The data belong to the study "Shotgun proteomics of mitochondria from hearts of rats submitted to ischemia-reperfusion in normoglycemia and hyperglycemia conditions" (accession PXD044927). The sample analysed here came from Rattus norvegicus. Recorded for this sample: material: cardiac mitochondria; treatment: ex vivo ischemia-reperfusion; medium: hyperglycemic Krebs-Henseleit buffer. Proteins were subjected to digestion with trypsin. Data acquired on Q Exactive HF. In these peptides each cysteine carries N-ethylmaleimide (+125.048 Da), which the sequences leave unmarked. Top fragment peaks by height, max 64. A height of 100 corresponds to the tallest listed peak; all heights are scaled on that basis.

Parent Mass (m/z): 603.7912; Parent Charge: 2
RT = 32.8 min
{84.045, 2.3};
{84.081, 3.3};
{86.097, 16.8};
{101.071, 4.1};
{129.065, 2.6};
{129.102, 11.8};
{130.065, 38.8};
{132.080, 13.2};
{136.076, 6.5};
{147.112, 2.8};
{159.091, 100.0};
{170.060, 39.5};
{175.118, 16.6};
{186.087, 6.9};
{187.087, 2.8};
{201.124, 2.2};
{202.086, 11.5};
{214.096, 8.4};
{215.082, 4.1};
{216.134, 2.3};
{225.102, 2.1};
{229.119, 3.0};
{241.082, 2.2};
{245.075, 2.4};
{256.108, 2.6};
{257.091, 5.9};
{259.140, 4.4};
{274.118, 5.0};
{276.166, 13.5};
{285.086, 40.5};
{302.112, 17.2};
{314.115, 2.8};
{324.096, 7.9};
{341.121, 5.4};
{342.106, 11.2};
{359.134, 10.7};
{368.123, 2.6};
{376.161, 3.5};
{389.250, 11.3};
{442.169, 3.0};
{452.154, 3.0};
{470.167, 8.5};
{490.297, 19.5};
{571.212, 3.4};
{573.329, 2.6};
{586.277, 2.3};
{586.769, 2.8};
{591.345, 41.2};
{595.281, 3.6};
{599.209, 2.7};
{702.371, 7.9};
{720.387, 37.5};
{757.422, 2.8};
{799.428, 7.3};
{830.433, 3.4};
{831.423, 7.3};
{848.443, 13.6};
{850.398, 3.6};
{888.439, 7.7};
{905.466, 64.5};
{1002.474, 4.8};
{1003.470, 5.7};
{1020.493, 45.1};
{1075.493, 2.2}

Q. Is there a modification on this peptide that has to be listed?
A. The answer is no.

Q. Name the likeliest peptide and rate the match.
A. WDGQETTLTR (prob. 0.99)

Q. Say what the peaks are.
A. {"175.118": "y1 +R", "276.166": "y2 +T", "389.250": "y3 +L", "490.297": "y4 +T", "591.345": "y5 +T", "720.387": "y6 +E", "848.443": "y7 +Q", "905.466": "y8 +G", "1020.493": "y9 +D", "302.112": "b2 +WD", "359.134": "b3 +G", "259.140": "y2-17", "573.329": "y5-18", "702.371": "y6-18", "830.433": "y7-18", "831.423": "y7-17", "888.439": "y8-17", "1002.474": "y9-18", "1003.470": "y9-17", "341.121": "b3-18", "470.167": "b4-17", "599.209": "b5-17", "274.118": "a2", "595.281": "precursor-17(2+)", "186.087": "int GQ", "84.045": "immonium E-18", "86.097": "immonium L/I", "101.071": "immonium Q", "159.091": "immonium W"}